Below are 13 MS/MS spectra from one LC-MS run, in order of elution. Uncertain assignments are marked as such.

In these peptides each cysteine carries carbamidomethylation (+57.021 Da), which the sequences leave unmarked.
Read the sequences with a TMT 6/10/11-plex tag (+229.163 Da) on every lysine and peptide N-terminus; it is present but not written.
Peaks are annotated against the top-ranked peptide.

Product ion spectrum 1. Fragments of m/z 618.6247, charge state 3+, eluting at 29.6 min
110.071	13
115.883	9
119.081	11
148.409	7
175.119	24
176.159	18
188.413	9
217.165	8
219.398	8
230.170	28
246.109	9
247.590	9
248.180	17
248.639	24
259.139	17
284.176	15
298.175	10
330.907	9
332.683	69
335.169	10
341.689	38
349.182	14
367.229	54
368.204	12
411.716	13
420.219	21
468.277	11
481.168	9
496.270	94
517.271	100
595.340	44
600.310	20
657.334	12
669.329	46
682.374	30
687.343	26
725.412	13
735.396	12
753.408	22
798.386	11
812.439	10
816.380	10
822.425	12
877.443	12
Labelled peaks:
175.119	y(1) +R
349.182	y(3) +SS
420.219	y(4) +A
517.271	y(5) +P
259.139	y(5)^2
367.229	b(1) +H
496.270	b(2) +E
248.639	b(2)^2
595.340	b(3) +V
298.175	b(3)^2
682.374	b(4) +S
341.689	b(4)^2
753.408	b(5) +A
600.310	y(6)-H3PO4
687.343	y(7)-H3PO4
332.683	b(4)-H2O^2
735.396	b(5)-H2O
368.204	b(5)-H2O^2
822.425	b(6)-H2O
411.716	b(6)-H2O^2
468.277	a(2)
725.412	a(5)
246.109	int. SAS
110.071	Imm-H
230.170	whole tag
Interpretation: HEVSASTQST[+79.9663]PASSR
Chance of being right: 80%
Other contenders: HEVSAS[+79.9663]TQSTPASSR, 15%
Same sequence; the site is what is uncertain.
Measured neutral mass: 1852.852 Da

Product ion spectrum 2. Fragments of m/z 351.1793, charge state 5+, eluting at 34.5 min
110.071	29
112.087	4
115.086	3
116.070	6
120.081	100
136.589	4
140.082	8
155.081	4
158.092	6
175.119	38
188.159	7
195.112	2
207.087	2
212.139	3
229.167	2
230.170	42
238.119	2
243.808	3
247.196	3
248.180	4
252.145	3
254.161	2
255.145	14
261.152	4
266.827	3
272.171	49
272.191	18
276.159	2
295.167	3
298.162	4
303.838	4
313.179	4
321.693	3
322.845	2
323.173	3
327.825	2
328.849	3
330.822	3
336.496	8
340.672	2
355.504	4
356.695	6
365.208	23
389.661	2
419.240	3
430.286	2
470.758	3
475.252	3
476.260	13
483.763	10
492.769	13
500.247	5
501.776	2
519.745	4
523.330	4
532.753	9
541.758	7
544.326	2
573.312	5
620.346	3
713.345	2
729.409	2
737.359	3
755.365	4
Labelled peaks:
175.119	y(1) +R
272.171	y(2) +P
136.589	y(2)^2
419.240	y(3) +F
476.260	y(4) +G
573.312	y(5) +P
523.330	b(2) +HR
541.758	b(7)^2
158.092	y(1)-NH3
254.161	y(2)-H2O
255.145	y(2)-NH3
321.693	b(3)-H2O^2
729.409	b(4)-H3PO4
365.208	b(4)-H3PO4^2
492.769	b(7)-H3PO4^2
532.753	b(7)-H2O^2
155.081	int. GP
195.112	int. PP
110.071	Imm-H
112.087	Imm-R-NH3
120.081	Imm-F
230.170	whole tag
Interpretation: HRHS[+79.9663]PTGPPGFPR
Chance of being right: 98%
PTMs: phosphorylation on S4 | Explained intensity: 69% | Bonds covered: 7 of 12 | Measured neutral mass: 1750.860 Da

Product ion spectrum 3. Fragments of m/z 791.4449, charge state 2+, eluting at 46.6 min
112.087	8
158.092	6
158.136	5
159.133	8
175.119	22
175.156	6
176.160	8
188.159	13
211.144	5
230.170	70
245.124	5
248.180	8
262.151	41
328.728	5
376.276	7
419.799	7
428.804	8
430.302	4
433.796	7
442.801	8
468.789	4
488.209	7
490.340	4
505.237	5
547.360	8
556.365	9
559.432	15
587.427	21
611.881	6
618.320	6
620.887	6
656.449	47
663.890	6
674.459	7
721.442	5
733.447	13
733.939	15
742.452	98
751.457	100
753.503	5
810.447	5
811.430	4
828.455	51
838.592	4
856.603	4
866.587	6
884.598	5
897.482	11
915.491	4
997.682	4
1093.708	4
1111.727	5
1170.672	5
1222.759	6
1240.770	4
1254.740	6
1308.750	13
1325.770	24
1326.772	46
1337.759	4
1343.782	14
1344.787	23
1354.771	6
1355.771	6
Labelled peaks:
175.119	y(1) +R
262.151	y(2) +S
505.237	y(4) +NE
618.320	y(5) +I
828.455	y(7) +PI
587.427	b(1) +K
158.092	y(1)-NH3
245.124	y(2)-NH3
488.209	y(4)-NH3
810.447	y(7)-H2O
811.430	y(7)-NH3
897.482	y(8)-H3PO4
656.449	b(2)-H3PO4
753.503	b(3)-H3PO4
866.587	b(4)-H3PO4
433.796	b(4)-H3PO4^2
490.340	b(5)-H3PO4^2
1093.708	b(6)-H3PO4
547.360	b(6)-H3PO4^2
1222.759	b(7)-H3PO4
611.881	b(7)-H3PO4^2
559.432	a(1)
742.452	precursor-H3PO4^2
211.144	int. PI
112.087	Imm-R-NH3
230.170	whole tag
Interpretation: KS[+79.9663]PIINESR
Chance of being right: 99%
PTMs: phosphorylation on S2 | Explained intensity: 52% | Bonds covered: 6 of 8 | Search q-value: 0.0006 | Measured neutral mass: 1580.875 Da

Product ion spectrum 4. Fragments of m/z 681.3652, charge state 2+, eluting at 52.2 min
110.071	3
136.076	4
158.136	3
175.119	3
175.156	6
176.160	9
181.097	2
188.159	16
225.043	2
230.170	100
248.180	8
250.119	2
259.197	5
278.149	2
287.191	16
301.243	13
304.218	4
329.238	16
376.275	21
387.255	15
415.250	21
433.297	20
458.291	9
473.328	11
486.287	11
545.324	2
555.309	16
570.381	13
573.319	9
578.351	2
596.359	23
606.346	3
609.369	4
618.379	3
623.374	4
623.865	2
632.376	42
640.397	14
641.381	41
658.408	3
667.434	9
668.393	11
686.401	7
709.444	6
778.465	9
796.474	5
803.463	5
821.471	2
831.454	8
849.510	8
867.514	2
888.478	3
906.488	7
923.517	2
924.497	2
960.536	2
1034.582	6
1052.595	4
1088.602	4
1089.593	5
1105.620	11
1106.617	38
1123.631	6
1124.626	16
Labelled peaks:
376.275	y(1) +K
433.297	y(2) +G
596.359	y(3) +Y
709.444	y(4) +L
287.191	b(1) +G
415.250	b(2) +Q
486.287	b(3) +A
578.351	y(3)-H2O
778.465	y(5)-H3PO4
849.510	y(6)-H3PO4
555.309	b(4)-H3PO4
668.393	b(5)-H3PO4
831.454	b(6)-H3PO4
888.478	b(7)-H3PO4
259.197	a(1)
387.255	a(2)
458.291	a(3)
632.376	precursor-H3PO4^2
136.076	Imm-Y
230.170	whole tag
Interpretation: GQAS[+79.9663]LYGK
Chance of being right: 99%
PTMs: phosphorylation on S4 | Explained intensity: 51% | Bonds covered: 7 of 7 | Measured neutral mass: 1360.716 Da

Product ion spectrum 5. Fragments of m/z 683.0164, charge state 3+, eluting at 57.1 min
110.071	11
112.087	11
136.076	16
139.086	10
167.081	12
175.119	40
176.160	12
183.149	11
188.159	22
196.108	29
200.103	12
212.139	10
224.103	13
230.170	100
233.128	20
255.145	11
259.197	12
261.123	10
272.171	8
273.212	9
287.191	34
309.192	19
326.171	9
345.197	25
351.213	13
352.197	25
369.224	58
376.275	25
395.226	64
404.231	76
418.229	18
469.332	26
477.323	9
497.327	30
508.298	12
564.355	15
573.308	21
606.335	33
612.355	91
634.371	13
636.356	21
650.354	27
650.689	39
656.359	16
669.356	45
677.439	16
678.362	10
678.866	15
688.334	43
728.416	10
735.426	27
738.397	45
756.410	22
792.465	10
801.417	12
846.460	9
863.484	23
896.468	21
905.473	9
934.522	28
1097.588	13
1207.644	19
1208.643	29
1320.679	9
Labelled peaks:
175.119	y(1) +R
272.171	y(2) +P
369.224	y(3) +P
606.335	y(10)^2
287.191	b(1) +G
497.327	b(3) +PL
612.355	b(4) +D
255.145	y(2)-NH3
351.213	y(3)-H2O
352.197	y(3)-NH3
508.298	y(4)-NH3
636.356	y(5)-NH3
735.426	y(6)-NH3
863.484	y(7)-NH3
934.522	y(8)-NH3
1097.588	y(9)-NH3
669.356	y(12)-H3PO4^2
738.397	b(6)-H3PO4
259.197	a(1)
469.332	a(3)
650.354	precursor-H3PO4^3
200.103	int. AQ
233.128	int. PY-CO
261.123	int. PY
326.171	int. PLD
112.087	Imm-R-NH3
136.076	Imm-Y
230.170	whole tag
650.689	precursor-H3PO4^3 isotope
Interpretation: GPLDGS[+79.9663]PYAQVQRPPR
Chance of being right: 90%
PTMs: phosphorylation on S6 | Explained intensity: 55% | Bonds covered: 7 of 15 | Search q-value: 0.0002 | Measured neutral mass: 2046.027 Da
Likely interfering peptide: DLDDISTK [z=2] - y(1) 376.275, y(2) 477.323, y(3) 564.355, b(3) 573.308, y(4) 677.439, b(4) 688.334, y(5) 792.465, b(5) 801.417

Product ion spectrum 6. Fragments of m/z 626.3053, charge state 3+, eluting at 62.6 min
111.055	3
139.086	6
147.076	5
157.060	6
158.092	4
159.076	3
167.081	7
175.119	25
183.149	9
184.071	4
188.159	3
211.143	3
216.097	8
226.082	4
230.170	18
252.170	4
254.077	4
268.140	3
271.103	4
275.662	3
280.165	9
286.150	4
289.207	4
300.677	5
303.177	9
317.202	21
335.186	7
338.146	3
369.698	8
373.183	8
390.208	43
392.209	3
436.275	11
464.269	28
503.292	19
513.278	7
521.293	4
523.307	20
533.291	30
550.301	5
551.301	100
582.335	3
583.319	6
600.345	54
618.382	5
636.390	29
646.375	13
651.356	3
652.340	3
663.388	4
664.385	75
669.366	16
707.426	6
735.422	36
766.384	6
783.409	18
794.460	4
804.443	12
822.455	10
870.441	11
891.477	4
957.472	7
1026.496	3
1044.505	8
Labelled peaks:
175.119	y(1) +R
303.177	y(2) +Q
390.208	y(3) +S
503.292	y(4) +I
600.345	y(5) +P
300.677	y(5)^2
317.202	b(1) +S
464.269	b(2) +F
551.301	b(3) +S
664.385	b(4) +L
735.422	b(5) +A
822.455	b(6) +S
158.092	y(1)-NH3
286.150	y(2)-NH3
373.183	y(3)-NH3
582.335	y(5)-H2O
583.319	y(5)-NH3
669.366	y(6)-H3PO4
335.186	y(6)-H3PO4^2
783.409	y(7)-H3PO4
392.209	y(7)-H3PO4^2
870.441	y(8)-H3PO4
957.472	y(9)-H3PO4
1044.505	y(10)-H3PO4
533.291	b(3)-H2O
646.375	b(4)-H2O
804.443	b(6)-H2O
891.477	b(7)-H2O
289.207	a(1)
436.275	a(2)
523.307	a(3)
636.390	a(4)
707.426	a(5)
794.460	a(6)
159.076	int. AS
183.149	int. PI-CO
211.143	int. PI
216.097	int. SQ
230.170	whole tag
Interpretation: SFSLASSSNS[+79.9663]PISQR
Chance of being right: 99%
PTMs: phosphorylation on S10 | Explained intensity: 86% | Bonds covered: 11 of 14 | Measured neutral mass: 1875.894 Da

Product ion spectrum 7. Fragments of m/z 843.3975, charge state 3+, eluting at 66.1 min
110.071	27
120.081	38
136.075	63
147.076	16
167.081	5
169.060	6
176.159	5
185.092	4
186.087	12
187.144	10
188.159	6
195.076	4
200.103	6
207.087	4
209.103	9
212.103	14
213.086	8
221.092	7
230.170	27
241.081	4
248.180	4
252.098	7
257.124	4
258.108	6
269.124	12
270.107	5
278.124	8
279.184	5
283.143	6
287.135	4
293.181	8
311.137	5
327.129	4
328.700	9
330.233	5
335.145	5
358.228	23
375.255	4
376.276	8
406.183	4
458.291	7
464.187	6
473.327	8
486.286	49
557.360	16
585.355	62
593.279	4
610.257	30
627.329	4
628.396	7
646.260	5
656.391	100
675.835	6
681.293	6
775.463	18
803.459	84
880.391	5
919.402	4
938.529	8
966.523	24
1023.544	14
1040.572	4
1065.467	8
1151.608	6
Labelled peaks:
147.076	y(1) +Q
358.228	b(1) +Q
486.286	b(2) +Q
585.355	b(3) +V
656.391	b(4) +A
803.459	b(5) +F
966.523	b(6) +Y
1023.544	b(7) +G
1151.608	b(8) +Q
258.108	y(2)-H2O
610.257	y(5)-H3PO4
681.293	y(6)-H3PO4
880.391	y(8)-H3PO4
1065.467	y(10)-H3PO4
330.233	a(1)
458.291	a(2)
557.360	a(3)
628.396	a(4)
775.463	a(5)
938.529	a(6)
186.087	int. GQ
200.103	int. QA
209.103	int. AH
221.092	int. YG
257.124	int. GQA
269.124	int. GQT-H2O
283.143	int. FY-CO
287.135	int. GQT
311.137	int. FY
110.071	Imm-H
120.081	Imm-F
136.075	Imm-Y
230.170	whole tag
Interpretation: QQVAFYGQTLGQAQAHS[+79.9663]QEQ
Chance of being right: 99%
PTMs: phosphorylation on S17 | Explained intensity: 80% | Bonds covered: 9 of 19 | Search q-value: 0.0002 | Measured neutral mass: 2527.171 Da

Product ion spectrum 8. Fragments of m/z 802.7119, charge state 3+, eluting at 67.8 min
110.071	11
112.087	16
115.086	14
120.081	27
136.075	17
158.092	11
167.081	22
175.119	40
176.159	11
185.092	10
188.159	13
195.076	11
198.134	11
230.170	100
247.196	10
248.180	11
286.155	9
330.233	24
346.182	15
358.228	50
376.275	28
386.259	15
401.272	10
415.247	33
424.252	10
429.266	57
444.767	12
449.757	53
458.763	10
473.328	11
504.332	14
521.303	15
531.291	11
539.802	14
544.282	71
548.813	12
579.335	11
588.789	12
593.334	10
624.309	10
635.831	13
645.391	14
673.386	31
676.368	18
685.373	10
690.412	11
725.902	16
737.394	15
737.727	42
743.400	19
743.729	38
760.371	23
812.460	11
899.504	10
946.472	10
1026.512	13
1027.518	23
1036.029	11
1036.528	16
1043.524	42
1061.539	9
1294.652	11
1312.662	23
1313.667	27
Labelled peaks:
175.119	y(1) +R
346.182	y(3) +GN
544.282	y(5) +PT
358.228	b(1) +Q
429.266	b(2) +A
673.386	b(4) +PF
415.247	b(5)^2 +R
158.092	y(1)-NH3
760.371	y(7)-H3PO4
946.472	y(9)-H3PO4
1043.524	y(10)-H3PO4
1312.662	y(13)-H3PO4
812.460	b(5)-NH3
449.757	b(6)-H3PO4^2
548.813	b(8)-H3PO4^2
588.789	b(8)-H2O^2
624.309	b(9)-H2O^2
676.368	b(11)-H3PO4^2
725.902	b(12)-H3PO4^2
330.233	a(1)
401.272	a(2)
645.391	a(4)
167.081	int. PS-H2O
185.092	int. PS
112.087	Imm-R-NH3
120.081	Imm-F
230.170	whole tag
1313.667	y(13)-H3PO4 isotope
Interpretation: QAPFRS[+79.9663]PTAPSVFS[+79.9663]PTGNR
Chance of being right: 95%
PTMs: phosphorylation on S6 and phosphorylation on S14 | Explained intensity: 60% | Bonds covered: 7 of 18 | Measured neutral mass: 2405.114 Da

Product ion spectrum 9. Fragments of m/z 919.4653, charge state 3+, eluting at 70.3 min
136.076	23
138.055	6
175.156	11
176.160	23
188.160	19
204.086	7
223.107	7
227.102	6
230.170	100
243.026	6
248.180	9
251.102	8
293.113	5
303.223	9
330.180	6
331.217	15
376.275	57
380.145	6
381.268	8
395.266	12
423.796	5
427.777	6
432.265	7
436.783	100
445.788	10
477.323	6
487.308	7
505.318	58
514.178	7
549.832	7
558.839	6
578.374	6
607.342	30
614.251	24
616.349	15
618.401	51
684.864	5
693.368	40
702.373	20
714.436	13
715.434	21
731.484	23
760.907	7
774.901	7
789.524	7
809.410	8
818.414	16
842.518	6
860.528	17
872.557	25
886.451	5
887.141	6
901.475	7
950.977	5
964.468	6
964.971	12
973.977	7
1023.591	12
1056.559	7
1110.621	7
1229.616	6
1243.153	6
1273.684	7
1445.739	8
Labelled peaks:
376.275	y(1) +K
505.318	y(2) +E
618.401	y(3) +I
731.484	y(4) +I
860.528	y(5) +E
1023.591	y(6) +Y
1110.621	y(7) +S
1273.684	y(8) +Y
1445.739	y(10) +GD
331.217	b(1) +T
432.265	b(2) +T
789.524	b(3) +K
395.266	b(3)^2
487.308	y(2)-H2O
842.518	y(5)-H2O
872.557	b(4)-H3PO4
436.783	b(4)-H3PO4^2
549.832	b(6)-H3PO4^2
607.342	b(7)-H3PO4^2
693.368	b(9)-H3PO4^2
774.901	b(10)-H3PO4^2
818.414	b(11)-H3PO4^2
964.468	b(13)-H3PO4^2
303.223	a(1)
223.107	int. YS-CO
227.102	int. PE
251.102	int. YS
293.113	int. YE
380.145	int. SYE
514.178	int. PEDGD
136.076	Imm-Y
230.170	whole tag
964.971	b(13)-H3PO4^2 isotope
Interpretation: TTKT[+79.9663]PEDGDYSYEIIEK
Chance of being right: 99%
PTMs: phosphorylation on T4 | Explained intensity: 70% | Bonds covered: 12 of 16 | Measured neutral mass: 2755.374 Da

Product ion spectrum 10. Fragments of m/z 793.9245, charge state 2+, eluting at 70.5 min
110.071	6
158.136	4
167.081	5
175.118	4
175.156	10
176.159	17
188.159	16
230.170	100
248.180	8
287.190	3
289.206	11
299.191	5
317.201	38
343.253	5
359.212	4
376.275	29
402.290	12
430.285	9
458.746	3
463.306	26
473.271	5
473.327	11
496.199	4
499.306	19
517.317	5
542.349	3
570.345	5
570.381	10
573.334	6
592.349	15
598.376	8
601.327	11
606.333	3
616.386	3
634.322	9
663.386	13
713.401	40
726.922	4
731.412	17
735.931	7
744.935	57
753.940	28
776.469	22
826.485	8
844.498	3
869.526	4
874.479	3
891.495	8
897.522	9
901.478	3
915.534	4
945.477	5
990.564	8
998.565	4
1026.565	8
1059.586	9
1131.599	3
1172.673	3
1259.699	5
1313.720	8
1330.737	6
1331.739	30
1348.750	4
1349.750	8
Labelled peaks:
376.275	y(1) +K
463.306	y(2) +S
592.349	y(3) +E
663.386	y(4) +A
776.469	y(5) +L
891.495	y(6) +D
990.564	y(7) +V
317.201	b(1) +S
430.285	b(2) +I
1059.586	y(8)-H3PO4
1172.673	y(9)-H3PO4
499.306	b(3)-H3PO4
598.376	b(4)-H3PO4
713.401	b(5)-H3PO4
826.485	b(6)-H3PO4
897.522	b(7)-H3PO4
1026.565	b(8)-H3PO4
289.206	a(1)
402.290	a(2)
744.935	precursor-H3PO4^2
230.170	whole tag
Interpretation: SIS[+79.9663]VDLAESK
Chance of being right: 99%
PTMs: phosphorylation on S3 | Explained intensity: 59% | Bonds covered: 9 of 9 | Measured neutral mass: 1585.834 Da

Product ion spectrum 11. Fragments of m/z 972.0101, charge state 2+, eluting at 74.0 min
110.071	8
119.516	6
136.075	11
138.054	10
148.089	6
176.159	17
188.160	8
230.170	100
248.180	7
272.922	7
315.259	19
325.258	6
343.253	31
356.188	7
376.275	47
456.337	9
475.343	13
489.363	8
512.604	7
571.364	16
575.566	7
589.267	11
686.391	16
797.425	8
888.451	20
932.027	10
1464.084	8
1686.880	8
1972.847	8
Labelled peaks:
376.275	y(1) +K
475.343	y(2) +V
343.253	b(1) +I
456.337	b(2) +I
571.364	b(3) +D
686.391	b(4) +D
888.451	b(6) +SD
315.259	a(1)
230.170	whole tag
Interpretation: IIDDSDS[+79.9663]NLSVVK
Chance of being right: 35%
Other contenders: ILDDSDS[+79.9663]NLSVVK, 35%; IIDDSDSNLS[+79.9663]VVK, 30%
Measured neutral mass: 1942.006 Da

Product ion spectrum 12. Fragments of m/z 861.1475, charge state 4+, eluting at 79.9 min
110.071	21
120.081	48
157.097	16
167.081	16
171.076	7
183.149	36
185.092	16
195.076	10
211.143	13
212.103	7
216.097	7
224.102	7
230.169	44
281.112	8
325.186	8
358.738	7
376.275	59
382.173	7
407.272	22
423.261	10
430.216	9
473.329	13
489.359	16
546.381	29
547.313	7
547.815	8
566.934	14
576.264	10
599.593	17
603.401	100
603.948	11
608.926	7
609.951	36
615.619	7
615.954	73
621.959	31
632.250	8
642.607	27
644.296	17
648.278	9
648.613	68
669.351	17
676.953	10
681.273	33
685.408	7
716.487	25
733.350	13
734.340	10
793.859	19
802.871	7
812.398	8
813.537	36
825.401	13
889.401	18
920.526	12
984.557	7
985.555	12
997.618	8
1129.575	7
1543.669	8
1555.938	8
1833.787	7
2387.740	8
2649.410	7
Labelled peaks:
376.275	y(1) +K
489.359	y(2) +I
546.381	y(3) +G
603.401	y(4) +G
716.487	y(5) +L
813.537	y(6) +P
407.272	y(6)^2
997.618	y(8) +PS
733.350	b(4)
669.351	b(4)-CH4SO
889.401	b(6)-H3PO4
325.186	int. PLGG
120.081	Imm-F
230.169	whole tag
Interpretation: M[+15.9949]QNNSS[+79.9663]PSIS[+79.9663]PNTSFTSDGSPSPLGGIK
Chance of being right: 25%
Other contenders: M[+15.9949]QNNSS[+79.9663]PSISPNTSFTSDGS[+79.9663]PSPLGGIK, 10%; M[+15.9949]QNNS[+79.9663]SPSIS[+79.9663]PNTSFTSDGSPSPLGGIK, 10%; M[+15.9949]QNNSS[+79.9663]PS[+79.9663]ISPNTSFTSDGSPSPLGGIK, 5%
Same sequence; the site is what is uncertain.
Measured neutral mass: 3440.561 Da

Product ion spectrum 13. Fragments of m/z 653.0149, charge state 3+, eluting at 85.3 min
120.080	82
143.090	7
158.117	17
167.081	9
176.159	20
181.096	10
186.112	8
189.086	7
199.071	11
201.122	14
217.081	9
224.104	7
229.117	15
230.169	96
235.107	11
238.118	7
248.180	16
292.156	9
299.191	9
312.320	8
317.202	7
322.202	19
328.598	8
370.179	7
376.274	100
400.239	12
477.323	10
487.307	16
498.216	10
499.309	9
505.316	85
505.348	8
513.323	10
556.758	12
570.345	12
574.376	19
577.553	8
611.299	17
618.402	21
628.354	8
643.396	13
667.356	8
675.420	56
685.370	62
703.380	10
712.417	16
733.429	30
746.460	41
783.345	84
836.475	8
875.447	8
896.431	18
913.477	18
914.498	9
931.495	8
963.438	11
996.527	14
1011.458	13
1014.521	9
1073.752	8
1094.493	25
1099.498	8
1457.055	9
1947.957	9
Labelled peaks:
376.274	y(1) +K
505.316	y(2) +E
618.402	y(3) +L
675.420	y(4) +G
746.460	y(5) +A
317.202	b(1) +S
498.216	b(2) +T[+79.9663]
611.299	b(3) +L
783.345	b(5) +GD
896.431	b(6) +L
1011.458	b(7) +D
487.307	y(2)-H2O
400.239	b(2)-H3PO4
513.323	b(3)-H3PO4
570.345	b(4)-H3PO4
685.370	b(5)-H3PO4
913.477	b(7)-H3PO4
1014.521	b(8)-H3PO4
1094.493	b(8)-H2O
189.086	int. DT-CO
199.071	int. DT-H2O
201.122	int. TV
217.081	int. DT
229.117	int. DL
230.169	whole tag
Interpretation: ST[+79.9663]LGDLDTVAGLEK
Chance of being right: 80%
Other contenders: S[+79.9663]TLGDLDTVAGLEK, 15%
Same sequence; the site is what is uncertain.
Measured neutral mass: 1956.023 Da

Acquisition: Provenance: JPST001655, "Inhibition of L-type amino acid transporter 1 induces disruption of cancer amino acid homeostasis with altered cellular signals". Taxonomy: Homo sapiens. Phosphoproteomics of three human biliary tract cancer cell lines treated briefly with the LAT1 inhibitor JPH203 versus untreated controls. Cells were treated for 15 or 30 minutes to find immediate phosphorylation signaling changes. Proteolysis: trypsin. Measurements were performed with Q Exactive as the instrument.